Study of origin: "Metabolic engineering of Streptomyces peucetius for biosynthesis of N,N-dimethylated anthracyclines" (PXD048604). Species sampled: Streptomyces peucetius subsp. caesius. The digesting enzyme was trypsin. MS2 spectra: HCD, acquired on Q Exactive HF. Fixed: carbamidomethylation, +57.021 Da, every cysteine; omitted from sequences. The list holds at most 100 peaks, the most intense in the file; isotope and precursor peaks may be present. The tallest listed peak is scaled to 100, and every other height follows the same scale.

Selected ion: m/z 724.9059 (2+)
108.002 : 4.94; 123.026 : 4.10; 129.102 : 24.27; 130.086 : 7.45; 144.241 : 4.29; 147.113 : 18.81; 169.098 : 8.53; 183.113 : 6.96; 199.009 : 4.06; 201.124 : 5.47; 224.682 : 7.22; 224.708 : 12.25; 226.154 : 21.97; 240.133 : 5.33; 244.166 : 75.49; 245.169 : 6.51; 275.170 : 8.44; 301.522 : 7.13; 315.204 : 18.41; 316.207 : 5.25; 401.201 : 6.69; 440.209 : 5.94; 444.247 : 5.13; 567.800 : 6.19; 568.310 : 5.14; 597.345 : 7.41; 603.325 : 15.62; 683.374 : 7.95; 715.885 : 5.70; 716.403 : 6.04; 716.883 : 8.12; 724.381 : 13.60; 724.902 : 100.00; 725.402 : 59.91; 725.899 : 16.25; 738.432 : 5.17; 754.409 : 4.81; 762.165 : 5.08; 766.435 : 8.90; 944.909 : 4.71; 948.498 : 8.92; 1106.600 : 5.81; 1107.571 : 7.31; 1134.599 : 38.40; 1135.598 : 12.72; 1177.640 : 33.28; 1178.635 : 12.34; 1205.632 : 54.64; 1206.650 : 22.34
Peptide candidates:
* GRKPQQAPAAEAPK - 99%
Modified residues: none | Chemical formula: C62H105N21O19 | Mass error: +5.3 ppm | Matched intensity: 80% | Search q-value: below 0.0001 | Protein match: Small ribosomal subunit protein uS3 (rpsC, A0ABY6ID65) | Residues: 246-259 | Order taken from the database: G1-K3, P4-Q6, P8-A10
Assigned peaks: 147.11 = y1, 244.17 = y2, 315.20 = y3, 444.25 = y4, 683.37 = y7, 754.41 = y8, 1107.57 = y11, 766.44 = b7, 1134.60 = b11, 567.80 = b11++, 1205.63 = b12, 603.33 = b12++, 129.10 = y1-H2O, 130.09 = y1-NH3, 226.15 = y2-H2O, 568.31 = y6-H2O, 738.43 = a7, 1106.60 = a11, 1177.64 = a12, 715.89 = precursor-H2O++, 724.90 = precursor++, 169.10 = AP internal, 240.13 = APA internal, 245.17 = y2 iso1, 316.21 = y3 iso1, 725.40 = precursor++ iso1, 725.90 = precursor++ iso2, 1135.60 = b11 iso1, 1178.64 = a12 iso1